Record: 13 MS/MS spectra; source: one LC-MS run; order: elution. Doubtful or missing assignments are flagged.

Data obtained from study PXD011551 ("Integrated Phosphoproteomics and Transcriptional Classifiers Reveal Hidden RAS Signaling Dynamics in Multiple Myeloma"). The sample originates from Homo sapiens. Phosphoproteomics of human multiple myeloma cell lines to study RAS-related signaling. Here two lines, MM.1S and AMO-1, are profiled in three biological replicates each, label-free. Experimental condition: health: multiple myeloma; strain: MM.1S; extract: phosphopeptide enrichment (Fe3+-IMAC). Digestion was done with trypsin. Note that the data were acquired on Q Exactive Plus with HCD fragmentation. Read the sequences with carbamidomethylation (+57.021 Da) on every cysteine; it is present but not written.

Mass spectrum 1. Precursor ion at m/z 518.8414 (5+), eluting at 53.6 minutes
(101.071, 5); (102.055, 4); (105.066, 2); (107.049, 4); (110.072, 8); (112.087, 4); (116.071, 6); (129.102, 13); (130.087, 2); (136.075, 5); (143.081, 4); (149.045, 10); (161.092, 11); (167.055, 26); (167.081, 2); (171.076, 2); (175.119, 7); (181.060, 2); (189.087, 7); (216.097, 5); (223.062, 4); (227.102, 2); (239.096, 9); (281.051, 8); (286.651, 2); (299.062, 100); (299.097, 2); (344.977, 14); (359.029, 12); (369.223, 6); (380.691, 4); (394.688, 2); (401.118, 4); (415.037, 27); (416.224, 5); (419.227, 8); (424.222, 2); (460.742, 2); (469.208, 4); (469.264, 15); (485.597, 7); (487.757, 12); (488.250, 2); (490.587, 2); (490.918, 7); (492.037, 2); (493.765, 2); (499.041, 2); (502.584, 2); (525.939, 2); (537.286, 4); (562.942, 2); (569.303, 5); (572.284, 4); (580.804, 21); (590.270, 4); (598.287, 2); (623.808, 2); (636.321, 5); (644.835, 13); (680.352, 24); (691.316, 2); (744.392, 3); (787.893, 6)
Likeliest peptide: TSNRYS(ph)PESQAQSVHHQRPGSR selected as M+1, probability 90%; TS(ph)NRYSPESQAQSVHHQRPGSR selected as M+1, probability 5%
The doubt is over which residue is modified.
Cleavages seen: 11 of 21; Protein: Nuclear receptor corepressor 1 (NCOR1, O75376); Stretches of unproven order: T1-S2, N3-E8, H16-R18, P19-S21
Ion assignments under the best match:
* 101.071 = imm Q
* 102.055 = imm E
* 110.072 = imm H
* 112.087 = imm R-NH3
* 136.075 = imm Y
* 161.092 = a2
* 171.076 = b2-H2O
* 175.119 = y1
* 189.087 = b2
* 394.688 = b7-H3PO4 2+
* 416.224 = y4
* 419.227 = y7 2+
* 487.757 = y8 2+
* 499.041 = precursor-H3PO4 5+
* 537.286 = y9 2+
* 572.284 = y10-NH3 2+
* 580.804 = y10 2+
* 636.321 = y11-NH3 2+
* 644.835 = y11 2+
* 680.352 = y12 2+
* 691.316 = b6-H3PO4
* 744.392 = y13 2+
* 787.893 = y14 2+

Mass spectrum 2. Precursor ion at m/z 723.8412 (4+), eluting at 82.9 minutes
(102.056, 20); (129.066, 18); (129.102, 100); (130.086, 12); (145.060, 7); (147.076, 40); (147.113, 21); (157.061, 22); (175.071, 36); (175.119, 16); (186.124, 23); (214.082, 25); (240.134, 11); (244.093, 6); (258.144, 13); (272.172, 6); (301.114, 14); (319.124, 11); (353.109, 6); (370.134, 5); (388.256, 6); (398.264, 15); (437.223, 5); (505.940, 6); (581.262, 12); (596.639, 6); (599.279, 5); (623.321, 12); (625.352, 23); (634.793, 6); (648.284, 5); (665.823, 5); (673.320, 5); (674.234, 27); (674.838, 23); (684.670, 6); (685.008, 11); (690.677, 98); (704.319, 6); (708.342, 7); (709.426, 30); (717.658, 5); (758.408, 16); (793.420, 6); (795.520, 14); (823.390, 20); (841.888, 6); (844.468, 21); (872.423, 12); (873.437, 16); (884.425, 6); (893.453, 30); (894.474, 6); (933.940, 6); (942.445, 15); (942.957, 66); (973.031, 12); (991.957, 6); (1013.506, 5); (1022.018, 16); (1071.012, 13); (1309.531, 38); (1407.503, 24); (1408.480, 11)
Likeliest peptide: SSGSSSSGLGTVSNS(ph)PASQRT(ph)PGKRPIK selected as M+2, probability 55%; SSGSSSSGLGTVSNS(ph)PAS(ph)QRTPGKRPIK selected as M+2, probability 25%; SSGSSSSGLGTVS(ph)NSPASQRT(ph)PGKRPIK selected as M+2, probability 10%
The doubt is over which residue is modified.
Protein: Histone lysine demethylase PHF8 (PHF8, Q9UPP1)
Ion assignments under the best match:
* 129.102 = y1-H2O
* 130.086 = y1-NH3
* 147.076 = a2
* 147.113 = y1
* 157.061 = b2-H2O
* 175.071 = b2
* 214.082 = b3-H2O
* 240.134 = internal-SGL-H2O
* 258.144 = internal-SGL
* 301.114 = b4-H2O
* 319.124 = b4
* 398.264 = y7 2+
* 505.940 = y13 3+
* 709.426 = y13-H3PO4 2+
* 758.408 = y13 2+
* 795.520 = y7
* 893.453 = y16-H3PO4 2+
* 933.940 = y16-NH3 2+
* 942.445 = y16 2+
* 1022.018 = y19-H3PO4 2+
* 1071.012 = y19 2+

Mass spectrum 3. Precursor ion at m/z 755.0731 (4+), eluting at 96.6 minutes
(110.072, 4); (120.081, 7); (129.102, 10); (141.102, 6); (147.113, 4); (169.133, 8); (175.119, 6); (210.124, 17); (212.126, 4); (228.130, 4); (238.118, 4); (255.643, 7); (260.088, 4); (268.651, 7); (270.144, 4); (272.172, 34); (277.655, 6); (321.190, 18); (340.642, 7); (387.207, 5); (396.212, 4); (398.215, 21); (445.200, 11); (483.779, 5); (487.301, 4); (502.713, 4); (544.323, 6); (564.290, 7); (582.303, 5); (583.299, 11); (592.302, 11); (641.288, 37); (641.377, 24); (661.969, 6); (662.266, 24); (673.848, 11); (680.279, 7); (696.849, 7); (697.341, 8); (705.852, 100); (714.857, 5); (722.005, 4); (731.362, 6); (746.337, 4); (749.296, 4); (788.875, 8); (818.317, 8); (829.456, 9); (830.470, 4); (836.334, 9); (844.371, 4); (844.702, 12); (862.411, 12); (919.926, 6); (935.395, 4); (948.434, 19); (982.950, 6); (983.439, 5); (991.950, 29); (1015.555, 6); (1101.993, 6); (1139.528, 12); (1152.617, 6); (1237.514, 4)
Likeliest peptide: RATS(ph)PSS(ph)SVSGDFDDGHHSVSTPGPSRK selected as M+2, probability 60%; RATS(ph)PSSS(ph)VSGDFDDGHHSVSTPGPSRK selected as M+2, probability 20%; RAT(ph)SPSS(ph)SVSGDFDDGHHSVSTPGPSRK selected as M+2, probability 10%
The doubt is over which residue is modified.
Protein: Protein polybromo-1 (PBRM1, Q86U86)
Ion assignments under the best match:
* 110.072 = imm H
* 120.081 = imm F
* 129.102 = y1-H2O
* 147.113 = y1
* 260.088 = internal-SGD
* 321.190 = y6 2+
* 340.642 = b6 2+
* 398.215 = b4-H3PO4
* 487.301 = y4
* 544.323 = y5
* 582.303 = b6-H3PO4
* 641.377 = y6
* 662.266 = b6-H2O
* 673.848 = y13 2+
* 680.279 = b6
* 731.362 = y14 2+
* 749.296 = b7-H3PO4
* 788.875 = y15 2+
* 829.456 = y8
* 836.334 = b8-H3PO4
* 862.411 = y16 2+
* 919.926 = y17 2+
* 935.395 = b9-H3PO4
* 948.434 = y18 2+
* 982.950 = y19-H2O 2+
* 983.439 = y19-NH3 2+
* 991.950 = y19 2+
* 1015.555 = y10
* 1152.617 = y11

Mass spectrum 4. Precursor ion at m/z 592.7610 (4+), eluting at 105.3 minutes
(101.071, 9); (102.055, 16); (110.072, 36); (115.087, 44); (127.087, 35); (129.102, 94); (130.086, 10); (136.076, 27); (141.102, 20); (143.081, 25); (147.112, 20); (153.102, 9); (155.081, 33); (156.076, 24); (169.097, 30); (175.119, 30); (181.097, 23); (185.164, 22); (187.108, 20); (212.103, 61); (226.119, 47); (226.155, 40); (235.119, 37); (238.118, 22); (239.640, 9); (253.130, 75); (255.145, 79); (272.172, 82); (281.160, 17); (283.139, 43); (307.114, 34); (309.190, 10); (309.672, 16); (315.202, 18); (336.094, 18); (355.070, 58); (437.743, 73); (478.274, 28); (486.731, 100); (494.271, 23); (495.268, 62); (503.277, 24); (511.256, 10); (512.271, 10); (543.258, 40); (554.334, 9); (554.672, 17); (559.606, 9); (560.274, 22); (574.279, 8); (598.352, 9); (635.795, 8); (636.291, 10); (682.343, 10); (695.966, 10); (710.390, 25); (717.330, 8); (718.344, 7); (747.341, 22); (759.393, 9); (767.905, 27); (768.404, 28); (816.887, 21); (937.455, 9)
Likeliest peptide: GPGAPAS(ph)PSASHPQGLDTT(ph)PKPH selected as M+1, probability 45%; GPGAPASPS(ph)ASHPQGLDTT(ph)PKPH selected as M+1, probability 15%; GPGAPASPSAS(ph)HPQGLDTT(ph)PKPH selected as M+1, probability 10%; GPGAPAS(ph)PSASHPQGLDT(ph)TPKPH selected as M+1, probability 5%
The doubt is over which residue is modified.
Ion assignments under the best match:
* 101.071 = imm Q
* 110.072 = imm H
* 127.087 = a2
* 155.081 = b2
* 156.076 = y1
* 212.103 = b3
* 226.119 = internal-PGA
* 235.119 = y2-H2O
* 239.640 = y4 2+
* 253.130 = y2
* 255.145 = a4
* 281.160 = y5-H3PO4 2+
* 283.139 = b4
* 336.094 = internal-PAS(ph)
* 478.274 = y4
* 635.795 = y11 2+
* 636.291 = y11 2+ iso1

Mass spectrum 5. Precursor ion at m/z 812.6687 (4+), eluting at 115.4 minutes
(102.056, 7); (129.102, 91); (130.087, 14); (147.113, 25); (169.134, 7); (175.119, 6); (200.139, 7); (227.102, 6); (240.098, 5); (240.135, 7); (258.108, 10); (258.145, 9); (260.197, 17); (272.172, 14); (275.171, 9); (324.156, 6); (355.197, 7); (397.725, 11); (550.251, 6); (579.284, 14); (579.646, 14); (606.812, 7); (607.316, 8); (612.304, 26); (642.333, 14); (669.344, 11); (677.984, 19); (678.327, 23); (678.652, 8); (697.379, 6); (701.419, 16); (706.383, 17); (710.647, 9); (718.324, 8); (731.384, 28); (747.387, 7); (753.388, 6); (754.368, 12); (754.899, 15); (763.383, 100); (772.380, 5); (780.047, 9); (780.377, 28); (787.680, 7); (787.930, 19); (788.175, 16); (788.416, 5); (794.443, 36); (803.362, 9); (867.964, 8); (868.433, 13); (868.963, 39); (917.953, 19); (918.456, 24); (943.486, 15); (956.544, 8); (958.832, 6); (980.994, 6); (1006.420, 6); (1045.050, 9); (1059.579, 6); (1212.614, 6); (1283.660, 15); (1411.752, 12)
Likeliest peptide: KKQQQLEEEAAKPPEPEKPVS(ph)PPPVEQK selected as M+2, probability 90%
Cleavages seen: 11 of 27; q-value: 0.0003; Protein: Nuclear receptor corepressor 1 (NCOR1, O75376); Stretches of unproven order: Q3-A10, P14-E15, P16-E17, P19-S21, P22-E26
Ion assignments:
* 102.056 = imm E
* 129.102 = b2 2+
* 130.087 = y1-NH3
* 147.113 = y1
* 200.139 = internal-AK
* 227.102 = internal-PE
* 240.098 = internal-EQ-H2O
* 258.108 = internal-EQ
* 258.145 = y2-NH3
* 275.171 = y2
* 324.156 = internal-PPE
* 355.197 = internal-PEK
* 397.725 = y7 2+
* 550.251 = internal-PPEPE
* 579.284 = y10 2+
* 606.812 = b10 2+
* 607.316 = b10 2+ iso1
* 612.304 = y16 3+
* 642.333 = b11 2+
* 706.383 = b12 2+
* 754.899 = b13 2+
* 787.680 = precursor-H3PO4 4+
* 787.930 = precursor-H3PO4 4+ iso1
* 788.175 = precursor-H3PO4 4+ iso2
* 794.443 = y7
* 867.964 = b15 2+
* 868.963 = y16-H3PO4 2+
* 917.953 = y16 2+
* 918.456 = y16 2+ iso1
* 980.994 = b17 2+
* 1045.050 = b18 2+
* 1059.579 = y10-H3PO4
* 1212.614 = b10
* 1283.660 = b11
* 1411.752 = b12

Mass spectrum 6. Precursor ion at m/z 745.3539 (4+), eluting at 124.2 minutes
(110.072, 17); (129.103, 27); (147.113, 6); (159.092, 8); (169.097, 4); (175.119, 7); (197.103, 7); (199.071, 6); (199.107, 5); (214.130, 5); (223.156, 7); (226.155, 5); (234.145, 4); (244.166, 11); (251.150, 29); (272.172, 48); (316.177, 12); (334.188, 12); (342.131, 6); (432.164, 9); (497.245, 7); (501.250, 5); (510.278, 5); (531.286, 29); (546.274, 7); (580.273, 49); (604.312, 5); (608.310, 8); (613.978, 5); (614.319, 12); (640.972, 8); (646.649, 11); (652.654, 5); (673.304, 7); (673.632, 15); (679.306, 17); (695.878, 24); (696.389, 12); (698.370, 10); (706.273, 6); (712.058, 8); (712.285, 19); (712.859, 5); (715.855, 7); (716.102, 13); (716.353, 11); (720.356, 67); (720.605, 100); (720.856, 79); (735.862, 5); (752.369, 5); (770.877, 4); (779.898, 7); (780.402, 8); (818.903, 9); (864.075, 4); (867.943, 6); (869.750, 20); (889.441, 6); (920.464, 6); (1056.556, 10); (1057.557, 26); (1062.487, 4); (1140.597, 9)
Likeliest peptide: GRPADSPATWGSHYGS(ph)KSTERLPGEPR selected as M+2, probability 45%; GRPADSPATWGSHYGSKS(ph)TERLPGEPR selected as M+2, probability 30%; GRPADSPATWGSHYGSKST(ph)ERLPGEPR selected as M+2, probability 10%
The doubt is over which residue is modified.
Protein: Microtubule organization protein AKNA (AKNA, Q7Z591)
Ion assignments under the best match:
* 110.072 = imm H
* 159.092 = imm W
* 175.119 = y1
* 197.103 = b2-NH3
* 214.130 = b2
* 272.172 = y2
* 497.245 = b5
* 698.370 = y13-H3PO4 2+
* 720.356 = precursor-H3PO4 4+
* 720.605 = precursor-H3PO4 4+ iso1
* 720.856 = precursor-H3PO4 4+ iso2
* 752.369 = b8
* 779.898 = y14-H3PO4 2+
* 780.402 = y14-H3PO4 2+ iso1
* 920.464 = y17-H3PO4 2+
* 1062.487 = y18 2+

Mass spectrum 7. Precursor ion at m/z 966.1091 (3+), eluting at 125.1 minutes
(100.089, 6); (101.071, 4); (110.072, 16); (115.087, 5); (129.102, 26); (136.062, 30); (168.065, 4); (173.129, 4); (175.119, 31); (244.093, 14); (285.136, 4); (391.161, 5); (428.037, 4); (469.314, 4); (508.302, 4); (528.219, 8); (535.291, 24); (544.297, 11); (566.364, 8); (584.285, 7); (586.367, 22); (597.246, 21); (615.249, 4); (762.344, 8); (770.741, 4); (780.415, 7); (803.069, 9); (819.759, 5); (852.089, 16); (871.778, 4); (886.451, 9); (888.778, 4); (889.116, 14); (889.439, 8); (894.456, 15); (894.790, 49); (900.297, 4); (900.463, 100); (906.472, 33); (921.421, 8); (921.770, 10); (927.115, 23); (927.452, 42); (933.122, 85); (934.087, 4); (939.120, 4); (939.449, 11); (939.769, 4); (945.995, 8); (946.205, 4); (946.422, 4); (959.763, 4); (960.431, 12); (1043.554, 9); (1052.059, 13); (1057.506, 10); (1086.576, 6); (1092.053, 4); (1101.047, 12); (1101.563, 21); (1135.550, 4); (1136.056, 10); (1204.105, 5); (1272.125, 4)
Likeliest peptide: NEFHSPIGLTRPS(ph)PDERES(ph)PSVKR selected as M+1, probability 45%; NEFHS(ph)PIGLTRPSPDERES(ph)PSVKR selected as M+1, probability 25%; NEFHSPIGLT(ph)RPSPDERES(ph)PSVKR selected as M+1, probability 5%; NEFHS(ph)PIGLTRPS(ph)PDERESPSVKR selected as M+1, probability 5%
The doubt is over which residue is modified.
Protein: Myocyte-specific enhancer factor 2C (MEF2C, Q06413)
Ion assignments under the best match:
* 110.072 = imm H
* 175.119 = y1
* 244.093 = b2
* 391.161 = b3
* 528.219 = b4
* 535.291 = y9-H3PO4 2+
* 584.285 = y9 2+
* 586.367 = y5
* 597.246 = b5-H2O
* 615.249 = b5
* 933.122 = precursor-H3PO4 3+
* 1092.053 = y19-H3PO4 2+
* 1204.105 = y21-H3PO4 2+

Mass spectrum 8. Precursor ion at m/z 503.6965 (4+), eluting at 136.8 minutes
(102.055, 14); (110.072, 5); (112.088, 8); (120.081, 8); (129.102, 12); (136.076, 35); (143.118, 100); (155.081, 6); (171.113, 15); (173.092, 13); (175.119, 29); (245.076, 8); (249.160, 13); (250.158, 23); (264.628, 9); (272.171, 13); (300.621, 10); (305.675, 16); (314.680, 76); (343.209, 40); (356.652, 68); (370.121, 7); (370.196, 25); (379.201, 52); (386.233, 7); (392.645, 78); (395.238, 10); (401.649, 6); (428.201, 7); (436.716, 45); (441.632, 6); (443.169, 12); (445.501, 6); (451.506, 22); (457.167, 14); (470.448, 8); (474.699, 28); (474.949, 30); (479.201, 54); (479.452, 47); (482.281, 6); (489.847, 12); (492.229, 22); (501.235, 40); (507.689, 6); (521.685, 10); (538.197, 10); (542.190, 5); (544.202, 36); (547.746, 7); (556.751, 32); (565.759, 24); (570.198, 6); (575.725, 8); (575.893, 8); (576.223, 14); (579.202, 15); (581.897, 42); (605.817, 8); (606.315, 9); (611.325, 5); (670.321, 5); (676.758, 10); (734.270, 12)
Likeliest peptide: no confident match

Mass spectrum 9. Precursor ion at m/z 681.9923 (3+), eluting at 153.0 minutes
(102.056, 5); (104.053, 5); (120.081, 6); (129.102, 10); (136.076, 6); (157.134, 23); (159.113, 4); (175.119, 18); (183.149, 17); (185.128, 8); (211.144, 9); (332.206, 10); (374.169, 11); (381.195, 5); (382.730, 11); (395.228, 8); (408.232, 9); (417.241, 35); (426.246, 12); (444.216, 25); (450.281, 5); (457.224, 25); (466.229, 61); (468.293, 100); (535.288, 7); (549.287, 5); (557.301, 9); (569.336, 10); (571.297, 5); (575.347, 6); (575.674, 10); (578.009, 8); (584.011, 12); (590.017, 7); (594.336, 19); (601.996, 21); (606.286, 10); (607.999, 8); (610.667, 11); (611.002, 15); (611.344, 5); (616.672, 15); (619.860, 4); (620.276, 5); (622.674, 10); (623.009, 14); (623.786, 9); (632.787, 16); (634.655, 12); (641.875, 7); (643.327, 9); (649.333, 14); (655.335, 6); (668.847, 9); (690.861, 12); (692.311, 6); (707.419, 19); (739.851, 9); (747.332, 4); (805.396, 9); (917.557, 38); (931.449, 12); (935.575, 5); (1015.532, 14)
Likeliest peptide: ALPRRS(ph)TS(ph)PIIGS(ph)PPVR, probability 90%
Cleavages seen: 7 of 16; Protein: Protein PAT1 homolog 1 (PATL1, Q86TB9); Stretches of unproven order: A1-L2, P3-S6, T7-S8, P9-I10, G12-S13, P14-V16
Ion assignments:
* 157.134 = a2
* 175.119 = y1
* 183.149 = internal-LP-CO
* 185.128 = b2
* 211.144 = internal-LP
* 332.206 = b6-H3PO4 2+
* 381.195 = b6 2+
* 382.730 = b7-H3PO4 2+
* 450.281 = y4-H2O
* 466.229 = b8-H3PO4 2+
* 468.293 = y4
* 571.297 = b10-H3PO4 2+
* 594.336 = y6-H3PO4
* 649.333 = precursor-H3PO4 3+
* 692.311 = y6
* 707.419 = y7-H3PO4
* 739.851 = b13-H3PO4 2+
* 805.396 = y7
* 917.557 = y9-H3PO4
* 931.449 = b8-H3PO4
* 1015.532 = y9

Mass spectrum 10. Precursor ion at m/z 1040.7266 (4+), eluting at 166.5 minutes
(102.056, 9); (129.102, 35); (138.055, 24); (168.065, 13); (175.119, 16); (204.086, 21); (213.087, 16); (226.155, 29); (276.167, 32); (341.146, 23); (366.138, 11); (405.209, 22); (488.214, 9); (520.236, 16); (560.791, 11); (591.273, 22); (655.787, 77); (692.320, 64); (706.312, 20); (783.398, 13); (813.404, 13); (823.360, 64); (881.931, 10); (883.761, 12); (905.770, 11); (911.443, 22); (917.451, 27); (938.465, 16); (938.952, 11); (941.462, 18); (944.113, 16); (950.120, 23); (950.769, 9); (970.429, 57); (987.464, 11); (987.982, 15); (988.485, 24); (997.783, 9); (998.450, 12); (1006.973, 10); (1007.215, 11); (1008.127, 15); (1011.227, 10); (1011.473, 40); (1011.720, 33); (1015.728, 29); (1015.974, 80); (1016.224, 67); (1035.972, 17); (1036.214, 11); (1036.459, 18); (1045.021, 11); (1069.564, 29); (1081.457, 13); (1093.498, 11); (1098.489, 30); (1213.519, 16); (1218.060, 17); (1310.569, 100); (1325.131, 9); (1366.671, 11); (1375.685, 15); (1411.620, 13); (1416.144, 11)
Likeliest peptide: KPSGLNGEASKS(ph)QEMVHLVNKESSETPDQFMTADETR selected as M+2, probability 90%; KPSGLNGEAS(ph)KSQEMVHLVNKESSETPDQFMTADETR selected as M+2, probability 5%
The doubt is over which residue is modified.
Cleavages seen: 18 of 36; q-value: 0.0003; Protein: CD44 antigen (CD44, P16070); Stretches of unproven order: K1-P2, S3-E8, A9-S10, S12-V16, H17-L18, V19-E25
Ion assignments under the best match:
* 102.056 = imm E
* 175.119 = y1
* 213.087 = internal-PD
* 226.155 = b2
* 276.167 = y2
* 341.146 = internal-PDQ
* 405.209 = y3
* 488.214 = internal-QEMV
* 520.236 = y4
* 591.273 = y5
* 655.787 = y11 2+
* 692.320 = y6
* 706.312 = y12 2+
* 783.398 = b8
* 813.404 = b16-H3PO4 2+
* 823.360 = y7
* 881.931 = b17-H3PO4 2+
* 938.465 = b18-H3PO4 2+
* 941.462 = b10
* 970.429 = y8
* 987.464 = b18 2+
* 1015.728 = precursor-H3PO4 4+
* 1015.974 = precursor-H3PO4 4+ iso1
* 1016.224 = precursor-H3PO4 4+ iso2
* 1035.972 = precursor-NH3 4+
* 1036.214 = precursor-NH3 4+ iso1
* 1036.459 = precursor-NH3 4+ iso2
* 1045.021 = b20-H3PO4 2+
* 1069.564 = b11
* 1081.457 = y9-NH3
* 1098.489 = y9
* 1213.519 = y10
* 1218.060 = y21 2+
* 1310.569 = y11
* 1375.685 = b26-H3PO4 2+
* 1411.620 = y12
* 1416.144 = b26-NH3 2+

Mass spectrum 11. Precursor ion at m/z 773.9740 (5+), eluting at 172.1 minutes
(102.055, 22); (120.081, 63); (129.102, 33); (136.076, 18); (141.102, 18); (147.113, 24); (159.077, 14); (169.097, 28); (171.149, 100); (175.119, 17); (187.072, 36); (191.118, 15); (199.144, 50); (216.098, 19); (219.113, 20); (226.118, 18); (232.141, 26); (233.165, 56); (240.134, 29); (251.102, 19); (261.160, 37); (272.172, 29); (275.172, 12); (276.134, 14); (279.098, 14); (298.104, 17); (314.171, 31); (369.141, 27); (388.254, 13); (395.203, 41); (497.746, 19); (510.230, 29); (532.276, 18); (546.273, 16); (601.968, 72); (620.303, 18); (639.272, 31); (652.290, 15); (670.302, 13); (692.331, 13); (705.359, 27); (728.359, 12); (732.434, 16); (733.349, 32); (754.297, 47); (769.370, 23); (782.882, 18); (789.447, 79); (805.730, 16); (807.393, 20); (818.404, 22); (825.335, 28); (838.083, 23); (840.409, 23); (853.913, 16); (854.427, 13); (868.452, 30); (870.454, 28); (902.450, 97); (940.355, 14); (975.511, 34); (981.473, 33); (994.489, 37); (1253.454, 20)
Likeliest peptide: IFPPETSAS(ph)VAATPPPSTASAPAAVNSSASADKPLSNM(ox)K selected as M+2, probability 25%; IFPPETS(ph)ASVAATPPPSTASAPAAVNSSASADKPLSNM(ox)K selected as M+2, probability 25%; IFPPETSASVAAT(ph)PPPSTASAPAAVNSSASADKPLSNM(ox)K selected as M+2, probability 20%; IFPPET(ph)SASVAATPPPSTASAPAAVNSSASADKPLSNM(ox)K selected as M+2, probability 10%
The doubt is over which residue is modified.
Protein: Poly [ADP-ribose] polymerase 1 (PARP1, P09874)
Ion assignments under the best match:
* 102.055 = imm E
* 120.081 = imm F
* 129.102 = y1-H2O
* 147.113 = y1
* 233.165 = a2
* 240.134 = internal-APA
* 261.160 = b2
* 601.968 = y18 3+
* 705.359 = y6
* 733.349 = y14 2+
* 782.882 = y15 2+
* 805.730 = y25 3+
* 818.404 = y16 2+
* 838.083 = y26 3+
* 870.454 = y18-CH4SO 2+
* 902.450 = y18 2+
* 981.473 = y20 2+

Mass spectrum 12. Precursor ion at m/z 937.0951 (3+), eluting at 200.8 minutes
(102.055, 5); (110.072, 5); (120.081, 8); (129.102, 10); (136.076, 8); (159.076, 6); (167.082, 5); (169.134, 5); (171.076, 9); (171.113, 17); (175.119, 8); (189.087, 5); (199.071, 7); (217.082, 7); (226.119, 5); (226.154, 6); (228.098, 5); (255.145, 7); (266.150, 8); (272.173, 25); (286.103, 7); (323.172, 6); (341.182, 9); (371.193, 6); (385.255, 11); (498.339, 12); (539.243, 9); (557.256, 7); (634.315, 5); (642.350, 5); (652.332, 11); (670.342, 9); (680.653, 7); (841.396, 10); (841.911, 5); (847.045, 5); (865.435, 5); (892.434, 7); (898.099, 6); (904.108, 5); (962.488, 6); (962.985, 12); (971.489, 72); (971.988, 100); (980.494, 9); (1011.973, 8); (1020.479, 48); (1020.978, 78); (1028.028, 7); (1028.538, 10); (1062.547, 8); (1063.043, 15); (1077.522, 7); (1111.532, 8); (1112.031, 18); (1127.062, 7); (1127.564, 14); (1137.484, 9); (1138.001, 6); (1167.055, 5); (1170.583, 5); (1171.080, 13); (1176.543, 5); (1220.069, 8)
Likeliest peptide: LGTSES(ph)LPCTAEELSRS(ph)TTELLPR selected as M+2, probability 20%; LGTSES(ph)LPCTAEELS(ph)RSTTELLPR selected as M+2, probability 20%; LGTSES(ph)LPCTAEELSRST(ph)TELLPR selected as M+2, probability 15%; LGTSES(ph)LPCTAEELSRSTT(ph)ELLPR selected as M+2, probability 10%
The doubt is over which residue is modified.
Ion assignments under the best match:
* 102.055 = imm E
* 171.113 = b2
* 175.119 = y1
* 255.145 = y2-NH3
* 272.173 = y2
* 341.182 = b4-H2O
* 385.255 = y3
* 498.339 = y4
* 557.256 = b6-H3PO4
* 670.342 = b7-H3PO4
* 971.489 = y17-H3PO4 2+
* 971.988 = y17-H3PO4 2+ iso1
* 1020.479 = y17 2+
* 1020.978 = y17 2+ iso1
* 1028.028 = y18-H3PO4 2+
* 1028.538 = y18-H3PO4 2+ iso1
* 1111.532 = y19-H3PO4 2+
* 1112.031 = y19-H3PO4 2+ iso1

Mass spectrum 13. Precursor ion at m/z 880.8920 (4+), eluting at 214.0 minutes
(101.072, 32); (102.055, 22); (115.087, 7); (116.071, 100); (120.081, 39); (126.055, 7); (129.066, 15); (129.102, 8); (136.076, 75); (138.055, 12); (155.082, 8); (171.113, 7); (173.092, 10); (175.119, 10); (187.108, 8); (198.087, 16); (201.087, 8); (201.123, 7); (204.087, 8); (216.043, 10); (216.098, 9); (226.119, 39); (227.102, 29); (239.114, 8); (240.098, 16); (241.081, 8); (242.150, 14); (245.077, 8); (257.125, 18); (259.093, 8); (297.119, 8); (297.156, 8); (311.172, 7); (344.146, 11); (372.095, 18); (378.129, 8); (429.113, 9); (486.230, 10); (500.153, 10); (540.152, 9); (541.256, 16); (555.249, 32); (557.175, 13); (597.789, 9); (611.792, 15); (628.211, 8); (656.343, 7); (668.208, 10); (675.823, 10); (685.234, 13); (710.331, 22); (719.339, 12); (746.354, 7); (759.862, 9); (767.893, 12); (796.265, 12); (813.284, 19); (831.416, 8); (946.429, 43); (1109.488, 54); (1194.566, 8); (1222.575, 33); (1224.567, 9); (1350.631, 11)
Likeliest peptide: AEERPTFDYLQS(ph)VLDDFYTATEGQYQQQP selected as M+1, probability 65%; AEERPTFDYLQSVLDDFY(ph)TATEGQYQQQP selected as M+1, probability 5%; AEERPTFDYLQSVLDDFYTAT(ph)EGQYQQQP selected as M+1, probability 5%; AEERPTFDYLQSVLDDFYT(ph)ATEGQYQQQP selected as M+1, probability 5%
The doubt is over which residue is modified.
Protein: Tyrosine-protein kinase Lyn (LYN, P07948)
Ion assignments under the best match:
* 101.072 = imm Q
* 102.055 = imm E
* 116.071 = y1
* 120.081 = imm F
* 136.076 = imm Y
* 173.092 = a2
* 201.087 = b2
* 226.119 = y2-H2O
* 227.102 = y2-NH3
* 241.081 = internal-EE-H2O
* 242.150 = internal-LQ
* 257.125 = internal-QQ
* 259.093 = internal-EE
* 344.146 = internal-LDD
* 378.129 = internal-DDF
* 486.230 = b4
* 555.249 = b9 2+
* 611.792 = b10 2+
* 675.823 = b11 2+
* 710.331 = b12-H3PO4 2+
* 759.862 = b13-H3PO4 2+
* 946.429 = b8
* 1109.488 = b9
* 1222.575 = b10
* 1350.631 = b11